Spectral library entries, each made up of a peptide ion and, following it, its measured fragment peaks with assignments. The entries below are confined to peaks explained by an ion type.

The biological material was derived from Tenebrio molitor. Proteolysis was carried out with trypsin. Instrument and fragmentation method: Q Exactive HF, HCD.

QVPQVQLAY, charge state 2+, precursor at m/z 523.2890
136.076 100 <imm(Y)>
182.081 73 <y1>
200.139 32 <a2>
228.134 24 <b2>
235.108 6 <y2-H2O>
253.118 26 <y2>
297.192 7 <a3>
325.187 29 <b3>
341.218 6 <int(VQL)>
435.236 11 <b4-H2O>
436.221 10 <b4-NH3>
453.246 68 <b4>
534.305 6 <b5-H2O>
552.316 17 <b5>
566.331 16 <int(PQVQL)>
662.365 19 <b6-H2O>
663.351 9 <b6-NH3>
680.375 27 <b6>
Confidence in the match: 0.99